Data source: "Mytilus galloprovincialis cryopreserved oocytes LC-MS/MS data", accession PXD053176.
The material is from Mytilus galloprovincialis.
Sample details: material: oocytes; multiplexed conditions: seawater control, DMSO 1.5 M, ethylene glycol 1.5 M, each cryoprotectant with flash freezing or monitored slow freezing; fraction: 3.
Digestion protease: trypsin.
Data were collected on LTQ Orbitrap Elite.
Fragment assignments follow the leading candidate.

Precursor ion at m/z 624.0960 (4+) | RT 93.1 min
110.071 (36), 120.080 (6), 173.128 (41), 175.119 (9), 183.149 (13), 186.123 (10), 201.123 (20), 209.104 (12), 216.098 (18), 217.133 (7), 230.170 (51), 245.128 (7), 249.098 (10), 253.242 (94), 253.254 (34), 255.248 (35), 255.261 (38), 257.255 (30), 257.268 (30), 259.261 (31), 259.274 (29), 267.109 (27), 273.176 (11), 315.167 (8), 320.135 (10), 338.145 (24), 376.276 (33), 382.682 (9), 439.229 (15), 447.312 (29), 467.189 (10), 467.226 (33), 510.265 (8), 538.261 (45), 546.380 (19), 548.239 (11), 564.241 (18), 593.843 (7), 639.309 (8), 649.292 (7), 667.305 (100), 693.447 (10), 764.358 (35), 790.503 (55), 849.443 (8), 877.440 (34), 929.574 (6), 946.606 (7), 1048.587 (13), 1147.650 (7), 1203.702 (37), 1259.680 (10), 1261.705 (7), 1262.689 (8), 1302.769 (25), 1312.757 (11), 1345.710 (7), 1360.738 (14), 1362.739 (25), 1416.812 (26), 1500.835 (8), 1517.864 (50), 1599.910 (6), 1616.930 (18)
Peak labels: [(376.276, "y1"), (447.312, "y2"), (546.380, "y3"), (693.447, "y4"), (790.503, "y5"), (946.606, "y6"), (1203.702, "y8"), (1302.769, "y9"), (1416.812, "y10"), (1517.864, "y11"), (1616.930, "y12"), (201.123, "b2"), (467.226, "b4"), (538.261, "b5"), (667.305, "b6"), (764.358, "b7"), (382.682, "b7++"), (877.440, "b8"), (929.574, "y6-NH3"), (593.843, "y8-NH3++"), (1500.835, "y11-NH3"), (1599.910, "y12-NH3"), (649.292, "b6-H2O"), (173.128, "a2"), (439.229, "a4"), (510.265, "a5"), (639.309, "a6"), (849.443, "a8"), (209.104, "internal HA"), (216.098, "internal TN"), (217.133, "internal PF-CO"), (245.128, "internal PF"), (249.098, "internal EH-H2O"), (267.109, "internal EH"), (315.167, "internal VTN"), (320.135, "internal EHA-H2O"), (338.145, "internal EHA"), (467.189, "internal EHAE"), (110.071, "immonium H"), (120.080, "immonium F"), (230.170, "intact tag")]
Possible peptides:
  TVEHAEPIVTNVQERPFVAK(tmt) (99%)
Monoisotopic mass: 2492.3590 Da
Error: -1.6 ppm
Observed mass: 2492.355 Da
Order not shown by the fragments: T1-V2, E3-H4, Q13-E14